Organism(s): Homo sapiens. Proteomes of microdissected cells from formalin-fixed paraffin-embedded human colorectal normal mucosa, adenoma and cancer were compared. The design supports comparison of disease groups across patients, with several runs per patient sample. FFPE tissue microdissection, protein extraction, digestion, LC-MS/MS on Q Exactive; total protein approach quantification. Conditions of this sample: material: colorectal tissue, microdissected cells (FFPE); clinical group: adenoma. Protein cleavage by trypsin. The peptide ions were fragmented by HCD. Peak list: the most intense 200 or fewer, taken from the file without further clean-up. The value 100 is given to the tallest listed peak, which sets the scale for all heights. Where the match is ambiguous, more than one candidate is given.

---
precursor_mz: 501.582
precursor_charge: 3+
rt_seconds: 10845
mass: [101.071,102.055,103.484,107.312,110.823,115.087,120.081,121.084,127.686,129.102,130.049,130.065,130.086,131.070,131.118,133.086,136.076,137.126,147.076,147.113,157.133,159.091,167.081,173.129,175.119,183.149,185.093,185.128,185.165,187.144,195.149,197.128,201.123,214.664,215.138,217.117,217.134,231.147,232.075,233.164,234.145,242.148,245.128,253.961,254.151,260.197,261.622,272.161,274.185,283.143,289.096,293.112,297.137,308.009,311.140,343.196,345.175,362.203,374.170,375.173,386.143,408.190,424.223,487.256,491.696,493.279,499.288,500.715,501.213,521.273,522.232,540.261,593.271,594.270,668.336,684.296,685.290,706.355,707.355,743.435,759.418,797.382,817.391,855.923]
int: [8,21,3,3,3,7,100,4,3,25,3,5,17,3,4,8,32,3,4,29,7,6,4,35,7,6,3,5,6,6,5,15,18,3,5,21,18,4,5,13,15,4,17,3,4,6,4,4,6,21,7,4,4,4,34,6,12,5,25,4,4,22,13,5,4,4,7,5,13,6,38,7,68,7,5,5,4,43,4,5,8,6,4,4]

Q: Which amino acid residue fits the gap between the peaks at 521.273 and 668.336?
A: A difference of 147.063 is observed; it matches phenylalanine (F), residue mass 147.068.

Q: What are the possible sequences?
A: YFLPFELAC[Carbamidomethyl]QSK, probability 0.99

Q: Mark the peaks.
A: F immonium = 120.081, y5 = 593.271, y6 = 706.355, y4 = 522.232, b2 = 311.140, Y immonium = 136.076, y1 = 147.113, int(PFE) = 374.170, y1-H2O = 129.102, a2 = 283.143, y2-NH3 = 217.117, E immonium = 102.055, int(PF-CO) = 217.134, y1-NH3 = 130.086, int(PF) = 245.128, y2 = 234.145, b3 = 424.223, y3-NH3 = 345.175, Q immonium = 101.071, int(C[Carbamidomethyl]Q) = 289.096, y9++ = 540.261, int(LA-CO) = 157.133, y5 M+1 = 594.270, b4 = 521.273, b6 = 797.382, int(LA) = 185.128, int(AC[Carbamidomethyl]) = 232.075, y3 = 362.203, int(LPFE) = 487.256, b5 = 668.336, a4 = 493.279, y5++ = 297.137, y6 M+1 = 707.355, y7-H2O = 817.391, F immonium M+1 = 121.084, y4++ = 261.622, int(PFE) M+1 = 375.173

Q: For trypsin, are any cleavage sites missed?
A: There are none.

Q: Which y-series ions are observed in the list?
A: y1, y2, y3, y4, y5, y6 and y9.

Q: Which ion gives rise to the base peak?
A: The signal at m/z 120.081 is annotated F immonium: the immonium ion of phenylalanine.

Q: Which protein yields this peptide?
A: Brefeldin A-inhibited guanine nucleotide-exchange protein 1 (ARFGEF1, Q9Y6D6), residues 80 to 91 (shared; other genes: 1).